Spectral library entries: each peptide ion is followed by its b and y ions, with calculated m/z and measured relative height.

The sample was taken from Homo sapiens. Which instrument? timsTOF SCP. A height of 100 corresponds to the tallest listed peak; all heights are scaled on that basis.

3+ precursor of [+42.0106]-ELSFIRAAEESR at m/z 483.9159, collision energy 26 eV
465.756	100 (b8²⁺)
466.251	75 (y8²⁺)
539.786	81 (y9²⁺)
583.302	73 (y10²⁺)
632.329	62 (b5)
931.496	43 (y8)

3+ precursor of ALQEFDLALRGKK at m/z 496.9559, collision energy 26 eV
301.211	97 (y5²⁺)
313.187	49 (b3)
332.229	54 (y3)
393.271	32 (y7²⁺)
450.785	65 (y8²⁺)
488.330	36 (y4)
524.319	100 (y9²⁺)
588.840	68 (y10²⁺)
601.414	39 (y5)
652.870	98 (y11²⁺)
672.452	47 (y6)
709.412	58 (y12²⁺)
785.536	53 (y7)
900.562	44 (y8)
1047.631	38 (y9)

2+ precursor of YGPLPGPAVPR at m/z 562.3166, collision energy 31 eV
221.092	13 (b2)
272.172	3 (y2)
318.145	28 (b3)
371.240	15 (y3)
431.229	22 (b4)
442.277	12 (y4)
528.282	10 (b5)
539.330	20 (y5)
585.303	15 (b6)
596.352	31 (y6)
693.404	100 (y7)
806.488	6 (y8)
903.541	12 (y9)
960.562	9 (y10)

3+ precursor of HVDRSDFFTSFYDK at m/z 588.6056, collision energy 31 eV
237.135	88 (b2)
262.140	41 (y2)
355.664	94 (b6²⁺)
425.203	72 (y3)
429.199	88 (b7²⁺)
553.257	70 (b9²⁺)
572.271	66 (y4)
595.295	36 (b5)
596.773	100 (b10²⁺)
659.304	64 (y5)
706.828	7 (y11²⁺)
710.322	69 (b6)
760.351	26 (y6)
764.341	93 (y12²⁺)
813.875	85 (y13²⁺)
857.390	59 (b7)
907.420	38 (y7)
1004.458	60 (b8)

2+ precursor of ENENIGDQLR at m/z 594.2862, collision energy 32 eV
244.093	23 (b2)
288.203	22 (y2)
373.135	18 (b3)
416.262	25 (y3)
487.178	14 (b4)
531.289	34 (y4)
588.310	100 (y5)
600.262	16 (b5)
701.394	30 (y6)
815.437	21 (y7)
944.480	17 (y8)

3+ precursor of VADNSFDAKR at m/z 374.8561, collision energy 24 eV
303.214	29 (y2)
362.193	50 (y6²⁺)
374.251	49 (y3)
419.214	45 (y7²⁺)
476.728	100 (y8²⁺)
487.215	45 (b5)
489.278	68 (y4)
512.246	63 (y9²⁺)
636.346	60 (y5)
723.378	67 (y6)
837.421	48 (y7)
952.448	27 (y8)